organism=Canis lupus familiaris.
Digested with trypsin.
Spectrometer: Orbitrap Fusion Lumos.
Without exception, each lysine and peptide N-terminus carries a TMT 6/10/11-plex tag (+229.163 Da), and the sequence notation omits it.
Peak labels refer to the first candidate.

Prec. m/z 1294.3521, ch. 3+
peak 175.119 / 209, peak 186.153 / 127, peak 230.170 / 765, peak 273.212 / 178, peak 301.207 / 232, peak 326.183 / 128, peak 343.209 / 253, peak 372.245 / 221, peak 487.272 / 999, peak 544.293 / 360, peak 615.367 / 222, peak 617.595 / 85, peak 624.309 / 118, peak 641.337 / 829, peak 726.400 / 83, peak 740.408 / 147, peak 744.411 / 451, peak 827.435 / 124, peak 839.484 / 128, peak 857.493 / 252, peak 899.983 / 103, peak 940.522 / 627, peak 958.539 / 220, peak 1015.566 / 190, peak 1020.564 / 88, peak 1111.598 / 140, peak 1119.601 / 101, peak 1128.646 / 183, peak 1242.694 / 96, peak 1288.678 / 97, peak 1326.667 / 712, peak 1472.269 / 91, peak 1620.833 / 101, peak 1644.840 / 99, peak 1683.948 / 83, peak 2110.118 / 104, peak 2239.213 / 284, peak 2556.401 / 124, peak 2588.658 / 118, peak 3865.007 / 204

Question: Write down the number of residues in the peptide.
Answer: Number of residues: 34.

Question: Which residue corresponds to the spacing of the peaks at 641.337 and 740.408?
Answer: The distance between the peaks is 99.071, which fits the residue mass of valine (V), 99.068.

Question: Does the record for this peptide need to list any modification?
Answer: No modifications to list.

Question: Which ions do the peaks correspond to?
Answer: 175.119 y1 +R | 343.209 y3 +PA | 641.337 y6 +PSN | 740.408 y7 +V | 827.435 y8 +S | 940.522 y9 +L | 1326.667 y13 | 1119.601 y19++ | 301.207 b1 +A | 372.245 b2 +A | 487.272 b3 +D | 544.293 b4 +G | 744.411 b6 +VT | 857.493 b7 +L | 958.539 b8 +T | 1015.566 b9 +G | 1128.646 b10 +I | 1242.694 b11 +N | 326.183 y3-NH3 | 624.309 y6-NH3 | 726.400 b6-H2O | 839.484 b7-H2O | 273.212 a1 | 1288.678 precursor-NH3+++ | 230.170 cleaved tag

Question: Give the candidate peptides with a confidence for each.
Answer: AADGVTLTGINQTGDQALQNKPSSDLSVPSNPAR (high, 99%)

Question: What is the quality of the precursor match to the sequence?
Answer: The deviation from the calculated m/z of 1294.3517 is +0.3 ppm.

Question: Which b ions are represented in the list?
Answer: b1, b2, b3, b4, b6, b7, b8, b9, b10 and b11.

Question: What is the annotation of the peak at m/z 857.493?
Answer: That peak, m/z 857.493, is b7: the first 7 residues (AADGVTL), charge 1+.